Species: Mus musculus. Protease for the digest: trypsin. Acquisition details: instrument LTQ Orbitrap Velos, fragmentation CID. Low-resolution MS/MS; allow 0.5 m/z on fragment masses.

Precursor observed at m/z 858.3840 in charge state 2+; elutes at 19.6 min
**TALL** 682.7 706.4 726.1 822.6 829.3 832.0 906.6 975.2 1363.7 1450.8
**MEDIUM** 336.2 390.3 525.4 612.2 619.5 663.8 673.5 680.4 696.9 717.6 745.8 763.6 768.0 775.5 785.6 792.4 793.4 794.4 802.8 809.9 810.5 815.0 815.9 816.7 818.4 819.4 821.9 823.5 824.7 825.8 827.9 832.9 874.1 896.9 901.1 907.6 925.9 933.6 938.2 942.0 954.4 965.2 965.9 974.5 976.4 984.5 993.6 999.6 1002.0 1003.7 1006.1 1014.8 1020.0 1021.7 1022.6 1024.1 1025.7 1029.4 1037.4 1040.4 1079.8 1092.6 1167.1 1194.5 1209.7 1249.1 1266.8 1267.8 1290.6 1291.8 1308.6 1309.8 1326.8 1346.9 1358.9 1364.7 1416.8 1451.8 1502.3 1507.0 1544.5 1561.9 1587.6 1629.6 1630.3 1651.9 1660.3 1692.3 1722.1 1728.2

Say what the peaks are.
390.3 = y3, 706.4 = y6, 906.6 = y8, 1021.7 = y9, 1209.7 = y11, 1363.7 = y13, 682.7 = y13^2, 1450.8 = y14, 726.1 = y14^2, 794.4 = y15^2, 810.5 = b8, 336.2 = b3-NH3, 792.4 = b8-H2O, 793.4 = b8-NH3, 1308.6 = b13-H2O, 907.6 = y8 iso1, 1364.7 = y13 iso1, 1451.8 = y14 iso1

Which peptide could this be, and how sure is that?
QHSPGSTDSLSNDSQR (secure)

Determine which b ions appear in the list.
b8.

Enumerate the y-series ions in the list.
y3, y6, y8, y9, y11, y13, y14 and y15.

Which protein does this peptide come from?
Protein CBFA2T2 (Cbfa2t2, O70374), residues 398 to 413.